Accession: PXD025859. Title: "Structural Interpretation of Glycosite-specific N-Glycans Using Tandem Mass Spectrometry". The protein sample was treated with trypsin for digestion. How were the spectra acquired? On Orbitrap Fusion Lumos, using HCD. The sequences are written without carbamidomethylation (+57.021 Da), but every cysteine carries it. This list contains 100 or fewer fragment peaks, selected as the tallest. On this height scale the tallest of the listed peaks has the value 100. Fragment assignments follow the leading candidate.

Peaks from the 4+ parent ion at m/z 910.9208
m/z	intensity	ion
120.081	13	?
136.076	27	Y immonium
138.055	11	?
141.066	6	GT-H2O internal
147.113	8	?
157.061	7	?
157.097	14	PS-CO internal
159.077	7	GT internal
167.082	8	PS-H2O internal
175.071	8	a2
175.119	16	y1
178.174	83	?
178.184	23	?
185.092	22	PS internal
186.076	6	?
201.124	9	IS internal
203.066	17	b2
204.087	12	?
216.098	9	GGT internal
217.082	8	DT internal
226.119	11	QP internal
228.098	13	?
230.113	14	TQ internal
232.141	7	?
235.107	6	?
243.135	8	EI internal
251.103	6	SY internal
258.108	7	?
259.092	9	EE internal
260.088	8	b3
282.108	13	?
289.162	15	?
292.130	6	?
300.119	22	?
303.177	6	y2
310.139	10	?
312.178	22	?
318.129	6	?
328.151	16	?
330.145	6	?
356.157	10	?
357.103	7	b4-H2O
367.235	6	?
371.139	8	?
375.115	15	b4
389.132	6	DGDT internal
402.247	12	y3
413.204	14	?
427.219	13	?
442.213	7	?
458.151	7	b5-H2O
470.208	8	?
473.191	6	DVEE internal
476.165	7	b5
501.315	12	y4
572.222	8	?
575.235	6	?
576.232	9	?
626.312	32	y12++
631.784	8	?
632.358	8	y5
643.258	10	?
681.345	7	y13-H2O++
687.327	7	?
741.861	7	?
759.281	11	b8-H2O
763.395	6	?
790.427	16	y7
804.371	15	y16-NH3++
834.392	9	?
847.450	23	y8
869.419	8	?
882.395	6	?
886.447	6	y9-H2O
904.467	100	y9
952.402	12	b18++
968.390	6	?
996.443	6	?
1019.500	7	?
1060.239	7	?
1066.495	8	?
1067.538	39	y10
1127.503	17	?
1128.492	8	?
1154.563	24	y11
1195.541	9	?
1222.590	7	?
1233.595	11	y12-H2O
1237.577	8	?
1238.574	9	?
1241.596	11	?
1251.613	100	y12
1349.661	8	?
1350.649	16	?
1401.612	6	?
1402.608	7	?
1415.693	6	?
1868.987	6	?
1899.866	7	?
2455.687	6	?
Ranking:
1) SDGDTDSVSTMVVHDVEEISGTQPSYGGGTMVVQR (confidence 0.90)
Modifications: none | Error: +6.5 ppm | Explained intensity: 52% | Bonds covered: 16 of 34 | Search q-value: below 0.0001 | From protein: Misshapen-like kinase 1 (Mink1, Q9JM52) | Neutral mass: 3639.654 Da